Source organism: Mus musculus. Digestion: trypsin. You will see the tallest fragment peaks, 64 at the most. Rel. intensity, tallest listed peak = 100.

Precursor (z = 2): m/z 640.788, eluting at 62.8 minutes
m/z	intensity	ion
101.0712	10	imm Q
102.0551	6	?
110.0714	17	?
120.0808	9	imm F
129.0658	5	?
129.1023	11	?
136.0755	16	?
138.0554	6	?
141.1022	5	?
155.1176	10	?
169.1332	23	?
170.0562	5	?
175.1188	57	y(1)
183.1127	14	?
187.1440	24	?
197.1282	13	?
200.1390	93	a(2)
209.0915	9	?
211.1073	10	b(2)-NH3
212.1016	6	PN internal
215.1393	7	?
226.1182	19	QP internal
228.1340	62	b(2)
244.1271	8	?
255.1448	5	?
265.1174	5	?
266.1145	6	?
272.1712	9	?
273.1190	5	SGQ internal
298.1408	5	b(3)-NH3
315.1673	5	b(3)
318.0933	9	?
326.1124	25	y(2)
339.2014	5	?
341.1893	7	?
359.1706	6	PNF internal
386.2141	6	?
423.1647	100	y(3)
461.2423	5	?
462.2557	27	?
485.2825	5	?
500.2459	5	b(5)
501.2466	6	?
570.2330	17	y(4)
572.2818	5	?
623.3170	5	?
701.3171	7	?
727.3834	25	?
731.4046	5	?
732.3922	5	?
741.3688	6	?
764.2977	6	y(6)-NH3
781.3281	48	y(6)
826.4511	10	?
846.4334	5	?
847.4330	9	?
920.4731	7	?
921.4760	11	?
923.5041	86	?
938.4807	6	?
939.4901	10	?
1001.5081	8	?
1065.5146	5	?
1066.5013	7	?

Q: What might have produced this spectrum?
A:
- NLSGQPNFPC[+47.9847]R (0.90)

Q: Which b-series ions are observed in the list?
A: b2, b3 and b5.

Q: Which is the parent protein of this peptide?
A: Transmembrane 9 superfamily member 3 (Tm9sf3, Q9ET30), residues 417 to 427.